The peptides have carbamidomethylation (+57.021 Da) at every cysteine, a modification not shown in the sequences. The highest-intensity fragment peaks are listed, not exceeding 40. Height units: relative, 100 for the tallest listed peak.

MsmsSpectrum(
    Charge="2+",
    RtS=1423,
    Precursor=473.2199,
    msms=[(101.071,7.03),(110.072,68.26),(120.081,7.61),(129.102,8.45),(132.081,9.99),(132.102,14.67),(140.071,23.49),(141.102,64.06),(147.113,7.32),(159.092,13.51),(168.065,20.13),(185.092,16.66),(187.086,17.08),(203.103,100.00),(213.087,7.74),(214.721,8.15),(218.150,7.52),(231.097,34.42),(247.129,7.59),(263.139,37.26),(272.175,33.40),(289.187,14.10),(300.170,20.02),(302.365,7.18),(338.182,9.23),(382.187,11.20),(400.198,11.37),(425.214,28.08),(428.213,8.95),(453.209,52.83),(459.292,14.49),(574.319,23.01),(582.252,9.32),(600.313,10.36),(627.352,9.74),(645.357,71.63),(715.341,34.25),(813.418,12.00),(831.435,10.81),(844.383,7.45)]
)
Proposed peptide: TEDSLHPF (prob. 99%)
Molecular formula: C42H60N10O15 | Error: +1.4 ppm | Intensity explained: 45% | Backbone bonds with an ion: 5 of 7 | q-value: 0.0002 | Stretches of unproven order: S4-L5, P7-F8
Peak identities:
  110.072 imm H
  120.081 imm F
  203.103 a2
  213.087 b2-H2O
  231.097 b2
  263.139 y2
  338.182 int SLH
  382.187 y3-H2O
  400.198 y3
  453.209 int DSLH
  600.313 y5
  715.341 y6
  844.383 y7

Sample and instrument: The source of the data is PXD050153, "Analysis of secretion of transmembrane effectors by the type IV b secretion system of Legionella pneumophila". Species: Legionella pneumophila. Proteins were digested with trypsin. Instrument: Q Exactive, HCD.